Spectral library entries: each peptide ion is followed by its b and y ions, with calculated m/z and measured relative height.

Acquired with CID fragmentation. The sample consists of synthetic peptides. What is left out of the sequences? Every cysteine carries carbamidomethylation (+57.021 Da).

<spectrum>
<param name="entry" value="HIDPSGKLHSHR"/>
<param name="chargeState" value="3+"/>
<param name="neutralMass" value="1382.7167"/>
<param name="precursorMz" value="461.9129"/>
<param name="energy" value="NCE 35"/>
<MZ>175.12 200.11 232.12 251.15 268.64 275.63 304.15 312.18 325.18 366.18 368.19 389.23 399.21 424.73 461.25 463.23 493.26 509.78 536.27 550.26 567.29 605.31 607.28 623.84 649.35 735.38 777.45 834.47 848.46 921.50 1018.55 1072.55</MZ>
<rel>11 1 1 16 7 2 2 2 10 52 4 10 24 6 1 1 7 100 32 4 53 11 6 16 20 6 1 1 1 1 1 1</rel>
<assignment>"y1+" "y3++" "b4++" "b2+" "y4++" "b5++" "b6++" "y2+" "y5++" "b3+" "b7++" "y6++" "y3+" "b8++" "y8++" "b4+" "b9++" "y9++" "y4+" "b5+" "y10++" "b11++" "b6+" "y11++" "y5+" "b7+" "y6+" "y7+" "b8+" "y8+" "y9+" "b10+"</assignment>
</spectrum>

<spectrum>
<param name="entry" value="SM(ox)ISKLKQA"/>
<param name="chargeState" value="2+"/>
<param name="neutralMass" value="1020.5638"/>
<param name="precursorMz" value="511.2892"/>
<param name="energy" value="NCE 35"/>
<MZ>218.11 230.15 235.07 282.15 294.20 337.71 346.21 348.16 394.26 402.74 435.19 459.29 466.77 467.77 563.29 587.39 674.42 676.37 787.50 804.46 932.52 934.54</MZ>
<rel>37 1 63 1 1 1 21 23 14 11 52 21 100 58 11 19 83 34 95 82 1 1</rel>
<assignment>"y2+" "y4++" "b2+" "b5++" "y5++" "y6++" "y3+" "b3+" "y7++" "b7++" "b4+" "y4+" "b8++" "y8++" "b5+" "y5+" "y6+" "b6+" "y7+" "b7+" "b8+" "y8+"</assignment>
</spectrum>

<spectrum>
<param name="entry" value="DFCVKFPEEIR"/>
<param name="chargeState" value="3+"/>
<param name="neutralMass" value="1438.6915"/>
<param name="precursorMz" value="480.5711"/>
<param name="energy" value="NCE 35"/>
<MZ>175.12 209.13 263.10 273.65 288.20 322.17 325.65 395.71 399.19 417.25 423.13 447.71 459.76 509.29 512.23 522.20 546.29 576.76 633.30 643.34 650.30 662.84 790.41 797.37 918.50 1017.57 1023.46 1152.50</MZ>
<rel>7 1 38 1 7 42 1 11 10 9 29 3 40 100 3 10 9 2 1 22 5 1 7 15 1 1 1 1</rel>
<assignment>"y1+" "y3++" "b2+" "y4++" "y2+" "y5++" "b5++" "y6++" "b6++" "y3+" "b3+" "b7++" "y7++" "y8++" "b8++" "b4+" "y4+" "b9++" "b10++" "y5+" "b5+" "y10++" "y6+" "b6+" "y7+" "y8+" "b8+" "b9+"</assignment>
</spectrum>

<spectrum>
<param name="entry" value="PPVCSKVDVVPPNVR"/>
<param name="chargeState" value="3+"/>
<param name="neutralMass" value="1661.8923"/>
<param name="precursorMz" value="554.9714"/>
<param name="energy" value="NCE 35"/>
<MZ>175.12 195.11 243.15 274.19 291.67 294.18 335.17 341.21 384.71 388.23 390.74 442.22 448.25 454.21 485.28 491.75 497.79 541.24 541.29 561.84 582.34 589.82 605.35 669.34 681.40 685.37 695.36 744.90 768.41 780.47 783.43 883.43 895.50 982.50 994.57 1081.57</MZ>
<rel>1 1 1 1 23 4 1 3 2 2 1 26 3 4 11 24 2 61 61 1 100 3 1 7 16 2 1 2 10 9 8 6 3 2 1 9</rel>
<assignment>"y1+" "b2+" "y4++" "y2+" "y5++" "b3+" "b6++" "y6++" "b7++" "y3+" "y7++" "b8++" "y8++" "b4+" "y4+" "b9++" "y9++" "b5+" "b10++" "y10++" "y5+" "b11++" "y11++" "b6+" "y6+" "y12++" "b13++" "b14++" "b7+" "y7+" "y14++" "b8+" "y8+" "b9+" "y9+" "b10+"</assignment>
</spectrum>

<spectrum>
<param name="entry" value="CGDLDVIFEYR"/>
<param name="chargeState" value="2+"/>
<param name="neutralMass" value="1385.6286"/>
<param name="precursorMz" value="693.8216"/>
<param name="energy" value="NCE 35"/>
<MZ>218.06 333.09 338.18 446.17 467.22 471.24 527.78 561.20 585.30 614.29 660.27 727.38 773.35 826.45 920.42 941.47 1049.46 1054.56 1169.58 1212.52 1226.61</MZ>
<rel>3 33 24 14 27 1 1 29 1 100 40 92 40 48 17 66 16 22 10 6 2</rel>
<assignment>"b2+" "b3+" "y2+" "b4+" "y3+" "y7++" "y8++" "b5+" "y9++" "y4+" "b6+" "y5+" "b7+" "y6+" "b8+" "y7+" "b9+" "y8+" "y9+" "b10+" "y10+"</assignment>
</spectrum>